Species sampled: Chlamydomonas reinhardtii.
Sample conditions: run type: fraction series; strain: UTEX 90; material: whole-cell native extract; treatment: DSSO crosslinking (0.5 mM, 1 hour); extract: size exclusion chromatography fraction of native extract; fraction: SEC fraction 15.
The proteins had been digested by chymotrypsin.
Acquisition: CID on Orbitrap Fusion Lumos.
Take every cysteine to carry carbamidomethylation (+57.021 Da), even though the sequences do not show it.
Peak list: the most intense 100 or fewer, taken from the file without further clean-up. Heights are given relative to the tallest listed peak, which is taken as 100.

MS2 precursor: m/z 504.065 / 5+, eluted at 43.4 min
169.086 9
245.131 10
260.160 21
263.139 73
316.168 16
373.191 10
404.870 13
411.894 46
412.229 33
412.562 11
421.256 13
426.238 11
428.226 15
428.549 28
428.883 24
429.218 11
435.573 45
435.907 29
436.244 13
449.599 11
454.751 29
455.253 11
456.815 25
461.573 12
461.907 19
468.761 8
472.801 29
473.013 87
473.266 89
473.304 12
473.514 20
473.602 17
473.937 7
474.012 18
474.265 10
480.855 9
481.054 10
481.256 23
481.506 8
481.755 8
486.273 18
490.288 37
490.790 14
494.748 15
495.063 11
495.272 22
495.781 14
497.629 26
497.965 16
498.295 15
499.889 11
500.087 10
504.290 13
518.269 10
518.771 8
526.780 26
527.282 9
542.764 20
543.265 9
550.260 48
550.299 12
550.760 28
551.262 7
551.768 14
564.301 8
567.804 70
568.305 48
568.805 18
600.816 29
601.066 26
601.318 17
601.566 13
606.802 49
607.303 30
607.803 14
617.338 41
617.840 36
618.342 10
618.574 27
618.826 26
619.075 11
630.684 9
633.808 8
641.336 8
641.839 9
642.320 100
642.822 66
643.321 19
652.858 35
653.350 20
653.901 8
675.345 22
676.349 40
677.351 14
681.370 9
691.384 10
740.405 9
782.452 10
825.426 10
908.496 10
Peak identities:
550.260: y11++
606.802: y12++
404.870: y12+++
642.320: y13++
428.549: y13+++
461.573: y14+++
518.269: b9++
567.804: b10++
617.338: b11++
411.894: b11+++
652.858: b12++
435.573: b12+++
473.266: b13+++
633.808: y13-NH3++
412.229: b11+++ iso1
412.562: b11+++ iso2
428.883: y13+++ iso1
429.218: y13+++ iso2
435.907: b12+++ iso1
436.244: b12+++ iso2
461.907: y14+++ iso1
473.602: b13+++ iso1
473.937: b13+++ iso2
518.771: b9++ iso1
550.760: y11++ iso1
551.262: y11++ iso2
568.305: b10++ iso1
568.805: b10++ iso2
607.303: y12++ iso1
607.803: y12++ iso2
617.840: b11++ iso1
618.342: b11++ iso2
642.822: y13++ iso1
643.321: y13++ iso2
Suggested sequence: HGRQNTLLDVVAINDSGGVKQASH
How sure: 0.65
Also possible: -